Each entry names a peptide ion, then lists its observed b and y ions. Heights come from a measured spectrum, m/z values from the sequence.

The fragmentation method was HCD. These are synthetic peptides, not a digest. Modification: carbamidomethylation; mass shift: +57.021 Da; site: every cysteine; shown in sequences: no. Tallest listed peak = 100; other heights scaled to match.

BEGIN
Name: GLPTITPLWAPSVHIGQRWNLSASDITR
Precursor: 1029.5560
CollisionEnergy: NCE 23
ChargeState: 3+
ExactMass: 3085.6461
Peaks
1252.661;100 [y22++]
1303.185;43 [y23++]
1019.035;21 [y18++]
1054.553;17 [y19++]
583.345;15 [b6]
1147.593;11 [y20++]
482.297;9 [b5]
369.213;7 [b4]
1359.727;5 [y24++]
1204.135;4 [y21++]
1410.251;3 [y25++]
389.251;3 [y3]
1458.778;3 [y26++]
268.166;3 [b3]
171.113;2 [b2]
175.119;2 [y1]
1050.598;2 [b10]
752.387;1 [y13++]
793.482;1 [b8]
979.561;1 [b9]
680.398;1 [b7]
808.929;1 [y14++]
877.458;1 [y15++]
END

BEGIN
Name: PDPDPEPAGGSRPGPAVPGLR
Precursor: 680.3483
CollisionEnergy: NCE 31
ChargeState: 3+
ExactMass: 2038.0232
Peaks
807.939;100 [y17++]
694.891;73 [y15++]
213.087;40 [b2]
913.979;21 [y19++]
425.167;12 [b4]
865.453;7 [y18++]
610.847;7 [y13++]
759.413;5 [y16++]
175.119;5 [y1]
971.492;4 [y20++]
646.365;3 [y14++]
442.277;2 [y4]
310.140;2 [b3]
863.510;2 [y9]
651.262;2 [b6]
582.336;1 [y12++]
288.203;1 [y2]
637.294;1 [b13++]
END

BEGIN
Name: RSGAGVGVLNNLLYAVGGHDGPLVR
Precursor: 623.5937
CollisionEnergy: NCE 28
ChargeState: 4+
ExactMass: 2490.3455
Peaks
677.367;100 [y13++]
684.379;89 [b8]
620.825;84 [y12++]
585.310;81 [b7]
847.952;44 [y16++]
513.278;32 [b11++]
539.294;32 [y11++]
569.820;28 [b12++]
733.909;26 [y14++]
790.931;26 [y15++]
342.693;23 [b8++]
528.289;21 [b6]
904.494;19 [y17++]
797.463;18 [b9]
429.220;18 [b5]
907.474;17 [y9]
503.775;16 [y10++]
656.373;15 [y6]
541.346;15 [y5]
293.159;15 [b7++]
454.241;12 [y9++]
399.235;8 [b9++]
603.332;8 [y17+++]
328.690;8 [y6++]
1025.549;7 [b11]
456.257;7 [b10++]
175.119;6 [y1]
911.506;6 [b10]
1077.580;6 [y11]
1240.643;6 [y12]
1006.543;5 [y10]
850.453;5 [y8]
264.648;3 [b6++]
982.539;3 [y19++]
793.432;3 [y7]
372.199;2 [b4]
626.362;2 [b13++]
425.730;2 [y8++]
397.219;2 [y7++]
1138.633;2 [b12]
484.324;2 [y4]
1353.727;1 [y13]
265.149;1 [y7+++]
565.637;1 [y16+++]
954.029;1 [y18++]
636.355;1 [y18+++]
414.219;1 [y12+++]
274.187;1 [y2]
451.914;1 [y13+++]
743.412;1 [b15++]
849.968;1 [b18++]
821.457;1 [b17++]
527.623;1 [y15+++]
301.162;1 [b3]
489.609;1 [y14+++]
END

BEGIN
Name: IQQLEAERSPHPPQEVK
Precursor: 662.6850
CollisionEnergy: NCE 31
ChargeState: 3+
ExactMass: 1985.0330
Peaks
872.952;100 [y15++]
697.388;68 [y6]
242.150;44 [b2]
808.923;39 [y14++]
870.937;29 [b15++]
752.381;25 [y13++]
246.181;23 [y2]
936.982;22 [y16++]
645.333;18 [b11++]
147.113;18 [y1]
370.208;17 [b3]
687.860;17 [y12++]
920.471;15 [b16++]
600.335;13 [y5]
1289.660;10 [b11]
349.198;7 [y6++]
652.341;6 [y11++]
587.820;3 [y10++]
END

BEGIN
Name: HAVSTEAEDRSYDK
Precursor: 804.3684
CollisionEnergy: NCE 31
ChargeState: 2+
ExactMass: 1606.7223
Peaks
209.103;100 [b2]
1399.634;51 [y12]
731.316;45 [b13++]
1300.565;43 [y11]
308.172;31 [b3]
735.839;25 [y13++]
668.336;15 [y5]
1470.671;15 [y13]
983.443;14 [y8]
1213.533;11 [y10]
783.363;11 [y6]
700.320;8 [y12++]
1112.485;8 [y9]
940.401;8 [b9]
395.204;7 [b4]
625.294;7 [b6]
912.406;5 [y7]
262.140;4 [y2]
673.802;3 [b12++]
512.235;3 [y4]
496.251;3 [b5]
1461.624;2 [b13]
147.113;2 [y1]
592.271;2 [b11++]
607.270;2 [y10++]
425.203;2 [y3]
END

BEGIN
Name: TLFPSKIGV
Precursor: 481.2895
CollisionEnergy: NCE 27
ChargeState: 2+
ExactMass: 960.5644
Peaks
600.372;100 [y6]
215.139;76 [b2]
747.440;69 [y7]
374.224;52 [y7++]
300.689;22 [y6++]
362.207;10 [b3]
503.319;8 [y5]
416.287;3 [y4]
175.108;1 [y2]
118.086;1 [y1]
787.471;1 [b7]
844.493;1 [b8]
END

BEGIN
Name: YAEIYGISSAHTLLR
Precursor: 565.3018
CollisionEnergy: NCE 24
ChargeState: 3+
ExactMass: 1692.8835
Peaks
609.336;100 [y11++]
730.399;68 [y13++]
527.804;47 [y10++]
235.108;45 [b2]
665.878;37 [y12++]
364.150;34 [b3]
765.917;26 [y14++]
884.495;16 [y8]
442.751;14 [y8++]
477.234;9 [b4]
499.293;6 [y9++]
639.394;6 [y5]
797.463;6 [y7]
1054.600;5 [y10]
502.335;4 [y4]
710.431;3 [y6]
175.119;3 [y1]
1217.664;2 [y11]
399.235;2 [y7++]
640.298;2 [b5]
401.287;2 [y3]
997.579;2 [y9]
288.203;1 [y2]
320.200;1 [y5++]
697.319;1 [b6]
355.719;1 [y6++]
760.393;1 [b14++]
810.403;1 [b7]
END

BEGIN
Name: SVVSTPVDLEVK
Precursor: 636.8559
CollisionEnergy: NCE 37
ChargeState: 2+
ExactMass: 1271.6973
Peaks
187.108;100 [b2]
799.456;56 [y7]
987.536;24 [y9]
488.308;19 [y4]
603.335;18 [y5]
400.232;15 [y7++]
246.181;14 [y2]
147.113;13 [y1]
286.176;12 [b3]
1086.604;12 [y10]
900.504;10 [y8]
702.403;8 [y6]
375.224;7 [y3]
450.755;3 [y8++]
373.208;1 [b4]
END

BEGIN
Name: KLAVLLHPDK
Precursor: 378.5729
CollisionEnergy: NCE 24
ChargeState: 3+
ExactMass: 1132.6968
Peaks
359.193;100 [y3]
722.420;57 [y6]
503.308;47 [y9++]
446.766;41 [y8++]
496.251;33 [y4]
609.336;33 [y5]
821.488;27 [y7]
638.460;25 [b6]
411.248;23 [y7++]
248.629;22 [y4++]
525.376;21 [b5]
147.113;19 [y1]
361.713;16 [y6++]
892.525;14 [y8]
494.303;14 [b9++]
412.292;13 [b4]
262.140;12 [y2]
388.263;11 [b7++]
242.186;4 [b2]
305.171;4 [y5++]
313.223;4 [b3]
775.519;4 [b7]
180.100;3 [y3++]
END

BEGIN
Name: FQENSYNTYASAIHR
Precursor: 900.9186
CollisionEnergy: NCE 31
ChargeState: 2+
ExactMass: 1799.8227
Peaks
1032.522;100 [y9]
276.134;87 [b2]
817.432;68 [y7]
1195.585;60 [y10]
654.368;59 [y6]
918.479;59 [y8]
583.331;53 [y5]
312.178;51 [y2]
1282.617;47 [y11]
175.119;35 [y1]
1525.703;35 [y13]
1396.660;32 [y12]
405.177;25 [b3]
425.262;22 [y3]
496.299;19 [y4]
763.355;10 [y13++]
606.252;9 [b5]
519.220;8 [b4]
698.834;6 [y12++]
827.384;2 [y14++]
769.315;2 [b6]
641.812;2 [y11++]
END

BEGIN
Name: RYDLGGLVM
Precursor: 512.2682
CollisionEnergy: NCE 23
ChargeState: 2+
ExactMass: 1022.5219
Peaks
775.410;100 [b7]
874.478;65 [b8]
150.058;42 [y1]
249.127;24 [y2]
662.326;17 [b6]
388.208;16 [b7++]
437.743;15 [b8++]
331.666;1 [b6++]
605.304;1 [b5]
548.283;1 [b4]
435.199;1 [b3]
362.211;1 [y3]
476.254;1 [y5]
419.232;1 [y4]
589.338;1 [y6]
END

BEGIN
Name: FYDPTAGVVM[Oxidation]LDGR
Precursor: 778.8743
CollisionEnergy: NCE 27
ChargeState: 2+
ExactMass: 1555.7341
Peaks
566.295;100 [y11++]
1131.583;61 [y11]
862.445;55 [y8]
426.166;39 [b3]
706.355;29 [y6]
1246.610;28 [y12]
933.482;26 [y9]
623.808;24 [y12++]
311.139;18 [b2]
232.140;15 [y2]
607.287;14 [y5]
1034.530;13 [y10]
695.304;12 [b6]
805.424;10 [y7]
851.393;7 [b8]
460.251;6 [y4]
347.167;6 [y3]
752.325;3 [b7]
517.769;3 [y10++]
705.340;2 [y13++]
950.462;2 [b9]
467.245;2 [y9++]
1409.673;1 [y13]
175.119;1 [y1]
523.219;1 [b4]
1325.608;1 [b12]
1097.497;1 [b10]
431.726;1 [y8++]
1210.581;1 [b11]
END

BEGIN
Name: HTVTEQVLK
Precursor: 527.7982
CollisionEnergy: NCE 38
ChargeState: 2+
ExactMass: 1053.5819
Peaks
147.113;100 [y1]
239.114;66 [b2]
696.331;58 [b6]
244.166;50 [y4++]
260.197;34 [y2]
795.400;24 [b7]
568.273;22 [b5]
439.230;19 [b4]
717.414;18 [y6]
816.483;17 [y7]
338.182;17 [b3]
917.530;16 [y8]
END